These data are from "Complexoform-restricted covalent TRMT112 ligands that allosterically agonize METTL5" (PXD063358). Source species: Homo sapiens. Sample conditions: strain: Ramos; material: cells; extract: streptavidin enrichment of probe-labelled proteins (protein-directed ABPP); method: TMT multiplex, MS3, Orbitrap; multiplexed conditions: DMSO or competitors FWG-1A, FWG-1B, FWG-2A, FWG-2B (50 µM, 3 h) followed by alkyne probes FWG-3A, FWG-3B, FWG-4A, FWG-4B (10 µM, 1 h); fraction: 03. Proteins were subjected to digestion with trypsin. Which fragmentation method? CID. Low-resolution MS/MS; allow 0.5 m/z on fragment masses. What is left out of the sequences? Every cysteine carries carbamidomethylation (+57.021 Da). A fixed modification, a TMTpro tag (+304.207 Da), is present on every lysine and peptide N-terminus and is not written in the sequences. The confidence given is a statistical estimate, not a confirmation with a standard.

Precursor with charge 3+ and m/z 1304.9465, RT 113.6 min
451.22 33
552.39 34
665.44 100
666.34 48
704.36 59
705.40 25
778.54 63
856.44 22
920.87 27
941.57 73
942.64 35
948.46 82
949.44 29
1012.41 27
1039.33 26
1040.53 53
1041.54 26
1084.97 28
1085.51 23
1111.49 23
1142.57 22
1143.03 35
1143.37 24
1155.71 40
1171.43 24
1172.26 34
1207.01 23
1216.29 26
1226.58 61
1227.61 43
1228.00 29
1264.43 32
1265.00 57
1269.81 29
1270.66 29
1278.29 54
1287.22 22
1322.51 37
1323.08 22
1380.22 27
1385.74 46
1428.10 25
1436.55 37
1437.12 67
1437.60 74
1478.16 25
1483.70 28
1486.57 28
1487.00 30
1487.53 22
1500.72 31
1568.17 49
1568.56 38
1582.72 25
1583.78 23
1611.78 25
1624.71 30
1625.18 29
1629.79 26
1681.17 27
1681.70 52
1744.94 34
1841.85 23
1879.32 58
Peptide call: RQDEDYDEQVEESLQDEDDN(deam)DVYILTK
Confidence: 95%
Mass error: -0.7 ppm
Backbone bonds with an ion: 19 of 26
Precursor neutral mass: 3911.818 Da
Residues the ladder does not order: R1-D3, E4-D5, E8-V10, S13-Q15
Fragment matches: y1 (451.22), y2 (552.39), y3 (665.44), y3 M+1 (666.34), b3 (704.36), b3 M+1 (705.40), y4 (778.54), b11^2+ (856.44), b12^2+ (920.87), y5 (941.57), y5 M+1 (942.64), b5 (948.46), b5 M+1 (949.44), b14-17^2+ or b14-18^2+ (1012.41), y6 (1040.53), y6 M+1 (1041.54), b15^2+ (1084.97), b6 (1111.49), b16^2+ (1142.57), y7 (1155.71), b17^2+ (1207.01), b7 (1226.58), b7 M+1 (1227.61), b18^2+ (1265.00), y8 (1270.66), b19^2+ (1322.51), y9 (1385.74), b21-18^2+ (1428.10), b21^2+ (1437.12), b22^2+ (1487.00), y10 (1500.72), b23^2+ (1568.17), b10 (1582.72), b10 M+1 (1583.78), y11-18 (1611.78), b24^2+ (1624.71), y11 (1629.79), b25^2+ (1681.70), y12 (1744.94)